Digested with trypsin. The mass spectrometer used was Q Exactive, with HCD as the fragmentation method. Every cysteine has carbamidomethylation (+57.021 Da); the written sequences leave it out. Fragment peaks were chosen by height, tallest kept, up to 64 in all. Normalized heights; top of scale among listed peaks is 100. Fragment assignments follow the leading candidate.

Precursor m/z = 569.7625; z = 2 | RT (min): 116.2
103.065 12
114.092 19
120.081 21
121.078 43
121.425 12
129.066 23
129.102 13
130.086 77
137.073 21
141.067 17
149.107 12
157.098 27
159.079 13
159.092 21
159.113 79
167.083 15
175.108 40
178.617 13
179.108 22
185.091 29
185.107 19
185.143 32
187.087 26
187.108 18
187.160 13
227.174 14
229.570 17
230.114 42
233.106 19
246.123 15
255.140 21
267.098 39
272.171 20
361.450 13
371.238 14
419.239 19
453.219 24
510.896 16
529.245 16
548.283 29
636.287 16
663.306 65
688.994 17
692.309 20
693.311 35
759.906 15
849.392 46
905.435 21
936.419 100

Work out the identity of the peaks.
272.171 [y2], 419.239 [y3], 548.283 [y4], 663.306 [y5], 849.392 [y6], 936.419 [y7], 185.091 [b2-H2O], 175.108 [a2], 120.081 [imm(F)], 159.092 [imm(W)]

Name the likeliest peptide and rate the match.
- TTSWDEFPR (near certain)

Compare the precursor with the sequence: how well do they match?
Calculated m/z: 569.7618; error: +1.2 ppm.

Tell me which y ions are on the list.
y2, y3, y4, y5, y6 and y7.

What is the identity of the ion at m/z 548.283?
m/z 548.283 is y4: the last 4 residues (EFPR), charge 1+.

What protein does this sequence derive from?
methylenetetrahydrofolate reductase (NADH) (LOC112287959, A9RW65), residues 343 to 351.